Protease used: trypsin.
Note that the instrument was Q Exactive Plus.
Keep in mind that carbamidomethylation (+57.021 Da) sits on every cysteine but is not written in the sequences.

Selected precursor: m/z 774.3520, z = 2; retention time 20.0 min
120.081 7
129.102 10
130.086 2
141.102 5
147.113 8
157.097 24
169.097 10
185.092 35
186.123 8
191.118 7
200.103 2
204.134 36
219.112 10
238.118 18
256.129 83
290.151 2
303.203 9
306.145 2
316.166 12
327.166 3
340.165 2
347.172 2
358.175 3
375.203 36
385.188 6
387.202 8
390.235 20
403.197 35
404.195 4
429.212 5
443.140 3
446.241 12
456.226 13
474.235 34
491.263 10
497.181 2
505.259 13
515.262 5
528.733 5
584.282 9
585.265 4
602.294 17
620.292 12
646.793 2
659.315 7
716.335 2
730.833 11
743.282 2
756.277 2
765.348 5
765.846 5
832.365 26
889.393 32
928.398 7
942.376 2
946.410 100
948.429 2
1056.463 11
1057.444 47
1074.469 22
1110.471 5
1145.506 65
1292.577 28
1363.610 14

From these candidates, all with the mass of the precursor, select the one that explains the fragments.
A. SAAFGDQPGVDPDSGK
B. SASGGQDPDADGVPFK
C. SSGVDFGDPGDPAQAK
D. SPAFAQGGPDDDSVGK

D, namely SPAFAQGGPDDDSVGK. How many b and y ions match? 3 for A, 2 for B, 2 for C and 22 for D.

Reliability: high
Ion assignments: 120.081 -> imm(F), 129.102 -> y1-H2O, 130.086 -> y1-NH3, 141.102 -> PA-CO internal, 147.113 -> y1, 157.097 -> a2, 169.097 -> PA internal, 185.092 -> b2, 186.123 -> y2-H2O, 191.118 -> AF-CO internal, 200.103 -> AQ internal, 204.134 -> y2, 219.112 -> AF internal, 238.118 -> b3-H2O, 256.129 -> b3, 290.151 -> AFA internal, 303.203 -> y3, 316.166 -> PAF internal, 347.172 -> FAQ internal, 375.203 -> a4, 385.188 -> b4-H2O, 387.202 -> PAFA internal, 390.235 -> y4, 403.197 -> b4, 404.195 -> FAQG internal, 443.140 -> PDDD internal, 446.241 -> a5, 456.226 -> b5-H2O, 474.235 -> b5, 505.259 -> y5, 515.262 -> PAFAQ internal, 528.733 -> y11-H2O++, 584.282 -> b6-H2O, 585.265 -> b6-NH3, 602.294 -> b6, 620.292 -> y6, 646.793 -> y13++, 659.315 -> b7, 716.335 -> b8, 730.833 -> y15++, 765.348 -> precursor-H2O++, 765.846 -> precursor-NH3++, 832.365 -> y8, 889.393 -> y9, 946.410 -> y10, 1056.463 -> y11-H2O, 1057.444 -> y11-NH3, 1074.469 -> y11, 1145.506 -> y12, 1292.577 -> y13, 1363.610 -> y14